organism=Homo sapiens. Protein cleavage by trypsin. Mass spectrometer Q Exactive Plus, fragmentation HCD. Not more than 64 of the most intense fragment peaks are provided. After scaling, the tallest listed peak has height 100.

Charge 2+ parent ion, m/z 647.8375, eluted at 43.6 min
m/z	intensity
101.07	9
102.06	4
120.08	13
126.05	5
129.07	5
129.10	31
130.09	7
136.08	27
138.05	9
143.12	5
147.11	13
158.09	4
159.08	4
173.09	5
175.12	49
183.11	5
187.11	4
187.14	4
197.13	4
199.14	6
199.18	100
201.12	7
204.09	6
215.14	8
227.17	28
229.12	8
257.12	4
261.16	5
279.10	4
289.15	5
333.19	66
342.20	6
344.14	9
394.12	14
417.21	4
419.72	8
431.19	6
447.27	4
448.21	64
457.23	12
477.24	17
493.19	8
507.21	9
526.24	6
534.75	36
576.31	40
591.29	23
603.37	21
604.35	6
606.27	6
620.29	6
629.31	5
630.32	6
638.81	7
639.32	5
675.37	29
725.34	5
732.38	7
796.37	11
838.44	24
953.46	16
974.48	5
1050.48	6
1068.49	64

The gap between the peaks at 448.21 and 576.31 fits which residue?
The gap is 128.10, which matches lysine (K), residue mass 128.09.

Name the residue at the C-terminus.
Arginine, i.e. R.

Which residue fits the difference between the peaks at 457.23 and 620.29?
Delta = 163.06; match: tyrosine (Y) (residue mass 163.06).

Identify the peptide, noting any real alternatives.
LIN(deam)DYVKN(deam)GTR
Assignment confidence: 99%

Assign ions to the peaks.
175.12 y1, 333.19 y3, 448.21 y4, 576.31 y5, 675.37 y6, 838.44 y7, 419.72 y7++, 953.46 y8, 477.24 y8++, 1068.49 y9, 534.75 y9++, 591.29 y10++, 227.17 b2, 342.20 b3, 457.23 b4, 620.29 b5, 158.09 y1-NH3, 431.19 y4-NH3, 1050.48 y9-H2O, 526.24 y9-NH3++, 199.18 a2, 639.32 precursor-NH3++, 159.08 internal-GT, 201.12 internal-IN(deam)-CO, 229.12 internal-IN(deam), 279.10 internal-DY, 344.14 internal-IN(deam)D, 394.12 internal-N(deam)DY, 493.19 internal-N(deam)DYV, 507.21 internal-IN(deam)DY, 136.08 immonium Y

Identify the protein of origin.
Alpha-1-antichymotrypsin (SERPINA3, P01011), residues 179 to 189.

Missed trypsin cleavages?
The sequence shows 1: after K7.